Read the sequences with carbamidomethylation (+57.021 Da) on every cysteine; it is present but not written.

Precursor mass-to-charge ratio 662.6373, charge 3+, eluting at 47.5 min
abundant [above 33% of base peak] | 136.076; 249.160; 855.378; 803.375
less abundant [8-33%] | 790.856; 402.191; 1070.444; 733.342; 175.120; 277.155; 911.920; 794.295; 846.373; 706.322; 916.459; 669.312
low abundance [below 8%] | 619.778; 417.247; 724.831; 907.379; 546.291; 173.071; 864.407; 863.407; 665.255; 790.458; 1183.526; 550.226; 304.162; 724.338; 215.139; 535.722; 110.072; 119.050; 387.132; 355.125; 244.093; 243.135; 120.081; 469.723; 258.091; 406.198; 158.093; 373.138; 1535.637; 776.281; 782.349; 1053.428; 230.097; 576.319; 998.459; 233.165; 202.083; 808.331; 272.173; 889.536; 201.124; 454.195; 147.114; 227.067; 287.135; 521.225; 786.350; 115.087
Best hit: YLEDQVNADLPCEIER + a sodium ion in place of a proton (+21.982 Da) (site open)
Confidence in the match: 90%
Taxon: Homo sapiens
Precursor neutral mass: 1984.890 Da
What each peak is: 136.076 imm. Y, 249.160 a2, 855.378 y14 2+, 803.375 y6, 790.856 y13 2+, 402.191 y6 2+, 1070.444 b9, 733.342 y12 2+, 175.120 y1, 277.155 b2, 911.920 y15 2+, 846.373 y14-H2O 2+, 706.322 y5, 916.459 y7, 669.312 y11 2+, 619.778 y10 2+, 417.247 y3, 724.831 y12-NH3 2+, 546.291 y4, 1183.526 b10, 304.162 y2, 724.338 y12-H2O 2+, 215.139 internal LE-CO, 387.132 internal PCE, 355.125 internal EDQ-H2O, 244.093 internal DQ, 243.135 internal LE, 258.091 internal PC, 406.198 b3, 158.093 y1-NH3, 373.138 internal EDQ, 782.349 y13-NH3 2+, 230.097 internal PC-CO, 287.135 y2-NH3, 521.225 b4, 786.350 y6-NH3

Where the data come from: Species sampled: Homo sapiens. Protease: trypsin. The instrument was Q Exactive, and the fragmentation method was HCD.